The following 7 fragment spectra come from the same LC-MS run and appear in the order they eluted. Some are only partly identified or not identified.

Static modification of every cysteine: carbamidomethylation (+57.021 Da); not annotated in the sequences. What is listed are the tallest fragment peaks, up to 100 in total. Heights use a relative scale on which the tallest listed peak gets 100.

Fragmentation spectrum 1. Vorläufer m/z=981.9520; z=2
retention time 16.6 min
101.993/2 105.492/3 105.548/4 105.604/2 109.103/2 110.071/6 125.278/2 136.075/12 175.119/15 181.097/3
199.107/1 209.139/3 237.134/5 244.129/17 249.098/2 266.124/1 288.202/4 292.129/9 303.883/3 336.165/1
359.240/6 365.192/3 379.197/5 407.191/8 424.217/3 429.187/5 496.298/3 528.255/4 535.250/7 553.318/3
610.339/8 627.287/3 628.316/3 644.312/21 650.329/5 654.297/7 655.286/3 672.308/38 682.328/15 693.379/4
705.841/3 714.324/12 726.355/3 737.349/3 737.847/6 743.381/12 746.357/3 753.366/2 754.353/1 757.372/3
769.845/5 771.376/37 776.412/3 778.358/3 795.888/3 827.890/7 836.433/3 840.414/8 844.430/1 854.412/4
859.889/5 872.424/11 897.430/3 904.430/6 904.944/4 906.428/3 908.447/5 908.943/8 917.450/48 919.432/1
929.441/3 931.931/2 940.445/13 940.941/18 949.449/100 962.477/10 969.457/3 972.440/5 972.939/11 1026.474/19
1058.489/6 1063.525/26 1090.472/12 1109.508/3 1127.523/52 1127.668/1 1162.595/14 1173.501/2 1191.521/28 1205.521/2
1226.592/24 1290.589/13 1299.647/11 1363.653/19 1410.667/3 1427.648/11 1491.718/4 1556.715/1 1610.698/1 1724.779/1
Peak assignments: -
Call: no reliable match

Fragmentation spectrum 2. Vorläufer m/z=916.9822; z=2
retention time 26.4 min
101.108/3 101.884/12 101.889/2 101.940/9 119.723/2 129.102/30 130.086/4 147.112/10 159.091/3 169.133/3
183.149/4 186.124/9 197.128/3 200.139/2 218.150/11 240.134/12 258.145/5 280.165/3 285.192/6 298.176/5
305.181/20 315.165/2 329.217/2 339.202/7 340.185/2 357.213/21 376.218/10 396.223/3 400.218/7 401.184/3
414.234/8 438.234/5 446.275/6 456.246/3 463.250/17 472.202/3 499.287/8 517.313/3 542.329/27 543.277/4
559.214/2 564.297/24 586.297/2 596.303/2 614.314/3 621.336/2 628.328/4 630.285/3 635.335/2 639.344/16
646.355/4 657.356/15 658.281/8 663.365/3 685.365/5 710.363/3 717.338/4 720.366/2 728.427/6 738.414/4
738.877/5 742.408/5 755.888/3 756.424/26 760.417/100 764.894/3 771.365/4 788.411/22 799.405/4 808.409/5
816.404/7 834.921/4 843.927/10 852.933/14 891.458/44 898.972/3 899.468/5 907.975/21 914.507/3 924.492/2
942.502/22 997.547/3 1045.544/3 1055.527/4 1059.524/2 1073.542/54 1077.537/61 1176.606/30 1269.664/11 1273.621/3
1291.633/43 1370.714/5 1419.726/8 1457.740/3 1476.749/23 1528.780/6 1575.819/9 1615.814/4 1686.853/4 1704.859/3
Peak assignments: 101.108 a1, 129.102 y1-H2O, 130.086 y1-NH3, 147.112 y1, 159.091 imm(W), 169.133 internal PV-CO, 186.124 internal GK, 197.128 internal PV, 200.139 y2-H2O, 218.150 y2, 240.134 b2-H2O, 258.145 b2, 280.165 internal PVT-H2O, 285.192 internal VGK, 298.176 internal PVT, 305.181 y3, 329.217 a3, 339.202 b3-H2O, 340.185 b3-NH3, 357.213 b3, 376.218 y4, 396.223 b4-H2O, 400.218 internal VGKD, 401.184 internal DVW, 414.234 b4, 456.246 internal PVTSA, 463.250 y5, 542.329 b5, 543.277 internal PVTSAS, 564.297 y6, 635.335 b11++, 639.344 b6-H2O, 657.356 b6, 663.365 y7, 710.363 y13++, 720.366 b13-H2O++, 728.427 a7, 738.414 b7-H2O, 738.877 y14++, 742.408 y8-H2O, 755.888 b14-H2O++, 756.424 b7, 760.417 y8, 764.894 b14++, 788.411 y15++, 799.405 b15-H2O++, 808.409 b15++, 834.921 b16-H2O++, 843.927 b16++, 852.933 y16++, 891.458 y9, 907.975 prec-H2O++, 914.507 a8, 924.492 b8-H2O, 942.502 b8, 1045.544 a9, 1055.527 b9-H2O, 1059.524 y10-H2O, 1073.542 b9, 1077.537 y10, 1176.606 y11, 1269.664 b11, 1273.621 y12-H2O, 1291.633 y12, 1370.714 b12, 1419.726 y13, 1457.740 b13, 1476.749 y14, 1528.780 b14, 1575.819 y15, 1615.814 b15, 1686.853 b16, 1704.859 y16
Call: KEVGKDVWMPVTSASAK [firm]
Mass error: -0.2 ppm; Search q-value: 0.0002

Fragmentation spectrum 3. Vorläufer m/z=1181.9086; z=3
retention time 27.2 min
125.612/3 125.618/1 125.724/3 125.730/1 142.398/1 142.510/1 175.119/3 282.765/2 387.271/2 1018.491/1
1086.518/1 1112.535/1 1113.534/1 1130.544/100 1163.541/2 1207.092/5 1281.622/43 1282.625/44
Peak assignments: -
Call: unknown

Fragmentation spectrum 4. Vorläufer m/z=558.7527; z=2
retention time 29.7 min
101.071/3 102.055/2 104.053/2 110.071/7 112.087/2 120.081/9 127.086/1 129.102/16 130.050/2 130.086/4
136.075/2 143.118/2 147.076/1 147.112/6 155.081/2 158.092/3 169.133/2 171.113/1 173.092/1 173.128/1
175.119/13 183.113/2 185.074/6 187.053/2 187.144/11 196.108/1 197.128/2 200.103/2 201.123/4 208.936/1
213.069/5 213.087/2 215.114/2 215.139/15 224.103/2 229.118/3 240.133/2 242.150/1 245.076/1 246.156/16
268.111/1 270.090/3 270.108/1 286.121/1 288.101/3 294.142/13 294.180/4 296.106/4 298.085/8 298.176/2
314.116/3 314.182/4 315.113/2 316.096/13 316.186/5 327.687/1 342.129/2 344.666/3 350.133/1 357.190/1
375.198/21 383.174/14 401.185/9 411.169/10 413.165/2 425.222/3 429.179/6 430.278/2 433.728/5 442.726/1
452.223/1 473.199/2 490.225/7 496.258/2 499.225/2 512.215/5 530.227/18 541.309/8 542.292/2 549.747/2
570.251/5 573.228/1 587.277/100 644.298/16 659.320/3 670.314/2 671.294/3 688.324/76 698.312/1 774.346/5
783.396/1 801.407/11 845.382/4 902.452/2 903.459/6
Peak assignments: -
Call: none found

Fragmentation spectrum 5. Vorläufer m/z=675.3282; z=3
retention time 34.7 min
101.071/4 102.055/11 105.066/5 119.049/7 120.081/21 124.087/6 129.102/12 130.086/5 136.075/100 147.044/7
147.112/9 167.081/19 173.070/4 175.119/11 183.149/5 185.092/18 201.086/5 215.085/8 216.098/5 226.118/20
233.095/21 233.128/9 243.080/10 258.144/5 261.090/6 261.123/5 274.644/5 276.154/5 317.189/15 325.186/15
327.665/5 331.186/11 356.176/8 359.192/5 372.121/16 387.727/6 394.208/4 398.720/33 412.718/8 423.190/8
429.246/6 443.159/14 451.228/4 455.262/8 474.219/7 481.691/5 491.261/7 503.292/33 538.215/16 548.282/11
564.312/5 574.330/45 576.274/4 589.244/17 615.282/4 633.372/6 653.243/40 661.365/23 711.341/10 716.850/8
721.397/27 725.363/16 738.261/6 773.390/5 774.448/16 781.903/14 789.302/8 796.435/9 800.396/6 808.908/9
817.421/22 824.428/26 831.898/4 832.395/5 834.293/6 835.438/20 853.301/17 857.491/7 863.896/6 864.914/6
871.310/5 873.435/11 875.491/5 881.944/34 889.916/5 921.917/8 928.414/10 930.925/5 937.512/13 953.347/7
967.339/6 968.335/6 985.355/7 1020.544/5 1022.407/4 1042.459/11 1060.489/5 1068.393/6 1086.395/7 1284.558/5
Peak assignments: -
Call: unassigned

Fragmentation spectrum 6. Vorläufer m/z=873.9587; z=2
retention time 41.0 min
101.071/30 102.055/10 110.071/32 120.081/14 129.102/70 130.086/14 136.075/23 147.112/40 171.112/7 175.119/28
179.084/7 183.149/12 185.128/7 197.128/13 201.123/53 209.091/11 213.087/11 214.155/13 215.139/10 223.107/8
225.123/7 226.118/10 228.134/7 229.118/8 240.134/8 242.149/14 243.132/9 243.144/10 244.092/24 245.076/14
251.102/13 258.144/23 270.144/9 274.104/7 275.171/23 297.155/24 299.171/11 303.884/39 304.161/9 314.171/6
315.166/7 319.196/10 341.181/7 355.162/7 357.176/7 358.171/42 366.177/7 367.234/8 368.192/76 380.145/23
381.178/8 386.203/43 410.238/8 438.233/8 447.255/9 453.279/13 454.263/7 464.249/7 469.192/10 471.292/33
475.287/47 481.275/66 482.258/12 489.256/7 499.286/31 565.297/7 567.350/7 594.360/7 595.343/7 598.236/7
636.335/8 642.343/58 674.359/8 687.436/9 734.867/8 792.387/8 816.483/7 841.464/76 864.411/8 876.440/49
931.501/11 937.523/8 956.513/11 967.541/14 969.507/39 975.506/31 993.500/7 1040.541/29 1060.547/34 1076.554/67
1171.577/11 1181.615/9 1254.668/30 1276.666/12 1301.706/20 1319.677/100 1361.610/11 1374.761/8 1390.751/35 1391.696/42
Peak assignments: -
Call: none found

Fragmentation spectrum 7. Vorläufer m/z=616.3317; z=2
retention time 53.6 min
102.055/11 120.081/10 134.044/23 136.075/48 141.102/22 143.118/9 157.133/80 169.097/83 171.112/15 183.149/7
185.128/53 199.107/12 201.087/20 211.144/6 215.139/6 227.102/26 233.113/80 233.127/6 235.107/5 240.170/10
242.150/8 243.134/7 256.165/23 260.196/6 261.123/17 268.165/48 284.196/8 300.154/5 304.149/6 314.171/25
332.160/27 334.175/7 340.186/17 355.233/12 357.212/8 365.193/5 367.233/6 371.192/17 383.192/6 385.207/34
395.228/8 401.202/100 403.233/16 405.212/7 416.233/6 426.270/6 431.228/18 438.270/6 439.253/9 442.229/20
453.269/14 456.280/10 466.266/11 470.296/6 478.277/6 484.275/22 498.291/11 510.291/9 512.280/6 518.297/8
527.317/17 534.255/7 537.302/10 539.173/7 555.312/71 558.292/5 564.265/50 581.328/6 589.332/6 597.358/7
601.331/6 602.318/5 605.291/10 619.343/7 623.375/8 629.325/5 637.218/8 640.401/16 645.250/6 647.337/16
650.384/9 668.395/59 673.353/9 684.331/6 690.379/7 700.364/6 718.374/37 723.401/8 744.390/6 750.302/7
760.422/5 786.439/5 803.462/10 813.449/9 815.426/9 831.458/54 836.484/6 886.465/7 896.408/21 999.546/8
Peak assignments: -
Call: no reliable match

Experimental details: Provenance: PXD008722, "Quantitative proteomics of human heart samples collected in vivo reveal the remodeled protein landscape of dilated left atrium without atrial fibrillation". Sample source (organism): Homo sapiens. The sample: material: right atrium biopsy; clinical group: mitral valve regurgitation; fraction: 8. The digest was prepared with trypsin. Acquisition: HCD on Q Exactive.